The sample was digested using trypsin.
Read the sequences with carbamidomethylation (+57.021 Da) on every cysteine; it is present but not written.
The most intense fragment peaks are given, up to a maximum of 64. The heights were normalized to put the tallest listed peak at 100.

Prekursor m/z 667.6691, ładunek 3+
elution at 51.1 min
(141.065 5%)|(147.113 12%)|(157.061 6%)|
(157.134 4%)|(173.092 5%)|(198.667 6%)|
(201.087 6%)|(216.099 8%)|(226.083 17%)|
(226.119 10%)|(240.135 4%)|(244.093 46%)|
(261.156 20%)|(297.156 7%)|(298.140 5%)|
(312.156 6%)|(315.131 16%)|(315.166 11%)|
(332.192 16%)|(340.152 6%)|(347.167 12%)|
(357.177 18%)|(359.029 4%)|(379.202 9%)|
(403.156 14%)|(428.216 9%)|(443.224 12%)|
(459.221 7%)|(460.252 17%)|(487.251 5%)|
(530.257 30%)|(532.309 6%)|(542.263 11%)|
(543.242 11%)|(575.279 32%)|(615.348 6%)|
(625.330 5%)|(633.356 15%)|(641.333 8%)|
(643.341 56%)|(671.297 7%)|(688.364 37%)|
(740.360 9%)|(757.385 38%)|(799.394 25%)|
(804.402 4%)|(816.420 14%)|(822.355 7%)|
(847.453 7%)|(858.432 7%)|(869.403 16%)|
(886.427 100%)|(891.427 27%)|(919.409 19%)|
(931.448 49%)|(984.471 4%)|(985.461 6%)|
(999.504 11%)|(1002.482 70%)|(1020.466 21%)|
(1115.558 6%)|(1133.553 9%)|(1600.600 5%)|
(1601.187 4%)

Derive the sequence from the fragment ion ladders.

The 3+ precursor at m/z 667.6691 corresponds to a neutral mass of 1999.985 Da.

Stepping through the y ions from the C-terminus, beginning from water plus a proton (19.018):
y1 147.113: +128.095 = K
y2 261.156: +114.043 = N
y3 332.192: +71.036 = A
y4 460.252: +128.060 = Q
y5 575.279: +115.027 = D
y6 688.364: +113.085 = L/I
y7 816.420: +128.056 = Q
y8 931.448: +115.028 = D
y9 1002.482: +71.034 = A
Intact peptide (MH+) less the final y ion: 998.51 = an unresolved gap

Reading the b ions from the N-terminus, with a proton (1.007) as the start:
b ion 459.221: +458.214 = an unresolved gap
b ion 530.257: +71.036 = A
b ion 643.341: +113.084 = L/I
b ion 757.385: +114.044 = N
b ion 886.427: +129.042 = E
b ion 999.504: +113.077 = L/I

Putting the steps together: {458.214}ALNELADQLDQANK. This is not a full sequence. Leu and Ile weigh the same, so both are written L.

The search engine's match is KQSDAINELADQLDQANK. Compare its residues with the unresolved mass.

KQSD weighs 458.213, for the gap of 458.214.
Its calculated mass is 1999.981 Da, and the precursor gives 1999.985.

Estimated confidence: high
Peak assignments: {"886.427": "b(8)", "1002.482": "y(9)", "643.341": "b(6)", "931.448": "y(8)", "244.093": "internal-NE", "757.385": "b(7)", "688.364": "y(6)", "575.279": "y(5)", "530.257": "b(5)", "799.394": "y(7)-NH3", "261.156": "y(2)", "357.177": "internal-INE", "226.083": "internal-NE-H2O", "460.252": "y(4)", "332.192": "y(3)", "869.403": "b(8)-NH3", "315.131": "internal-ADQ", "816.420": "y(7)", "443.224": "y(4)-NH3", "147.113": "y(1)", "315.166": "y(3)-NH3", "999.504": "b(9)", "428.216": "internal-AINE", "740.360": "b(7)-NH3", "216.099": "internal-QS", "459.221": "b(4)", "858.432": "a(8)", "615.348": "a(6)", "985.461": "y(9)-NH3", "625.330": "b(6)-H2O", "240.135": "b(2)-NH3", "984.471": "y(9)-H2O"}
Probably mixed in: NSLESYVYTMK/2 at m/z 667.82, with y(3) 379.202, y(4) 542.263, y(5) 641.333, y(6) 804.402, y(7) 891.427, y(8) 1020.466, y(9) 1133.553